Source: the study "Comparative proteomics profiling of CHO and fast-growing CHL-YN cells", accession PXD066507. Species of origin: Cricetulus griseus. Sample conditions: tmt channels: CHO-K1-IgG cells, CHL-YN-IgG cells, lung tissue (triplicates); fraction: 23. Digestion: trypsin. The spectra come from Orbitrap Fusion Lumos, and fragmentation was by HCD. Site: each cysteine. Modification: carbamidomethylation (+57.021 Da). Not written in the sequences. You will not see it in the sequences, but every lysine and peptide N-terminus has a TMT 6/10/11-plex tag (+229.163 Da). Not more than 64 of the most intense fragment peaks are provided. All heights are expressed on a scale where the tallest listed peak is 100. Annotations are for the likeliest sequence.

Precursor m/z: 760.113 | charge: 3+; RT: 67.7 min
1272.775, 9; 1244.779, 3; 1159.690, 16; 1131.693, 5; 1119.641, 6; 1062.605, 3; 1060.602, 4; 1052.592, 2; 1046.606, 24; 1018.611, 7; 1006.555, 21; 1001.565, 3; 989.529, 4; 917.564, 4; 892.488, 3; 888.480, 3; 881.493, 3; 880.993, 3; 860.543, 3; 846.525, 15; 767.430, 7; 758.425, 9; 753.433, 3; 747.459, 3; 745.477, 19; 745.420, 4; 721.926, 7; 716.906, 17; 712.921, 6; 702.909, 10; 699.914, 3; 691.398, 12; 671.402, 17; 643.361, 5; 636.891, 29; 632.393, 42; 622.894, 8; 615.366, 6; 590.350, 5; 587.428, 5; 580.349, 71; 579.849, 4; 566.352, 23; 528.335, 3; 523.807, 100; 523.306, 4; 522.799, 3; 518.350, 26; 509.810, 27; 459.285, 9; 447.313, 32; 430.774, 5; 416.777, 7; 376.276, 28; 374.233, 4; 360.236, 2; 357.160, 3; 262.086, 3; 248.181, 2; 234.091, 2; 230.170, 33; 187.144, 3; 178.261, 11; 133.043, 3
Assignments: 376.276 is y1+ +K | 447.313 is y2+ +A | 518.350 is y3+ +A | 632.393 is y4+ +N | 745.477 is y5+ +L | 846.525 is y6+ +T | 1006.555 is y7+ +C | 1119.641 is y8+ +I | 587.428 is b1+ +K | 747.459 is b2+ +C | 374.233 is b2++ | 860.543 is b3+ +L | 430.774 is b3++ | 917.564 is b4+ +G | 459.285 is b4++ | 1046.606 is b5+ +E | 523.807 is b5++ | 1159.690 is b6+ +L | 580.349 is b6++ | 1272.775 is b7+ +I | 636.891 is b7++ | 716.906 is b8++ +C | 767.430 is b9++ +T | 880.993 is b11++ +LN | 615.366 is y4-NH3+ | 989.529 is y7-NH3+ | 758.425 is b9-H2O++ | 1018.611 is a5+ | 1131.693 is a6+ | 1244.779 is a7+ | 234.091 is int CT-CO | 262.086 is int CT | 133.043 is imm(C(cam)) | 230.170 is whole tag | 881.493 is b11++ isotope
Candidate sequences:
1. KCLGELICTLNAAK	near certain
Modifications: only the fixed ones; Molecular formula: C91[13C]12H179N22[15N]3O27S2; Backbone bonds with an ion: 13 of 13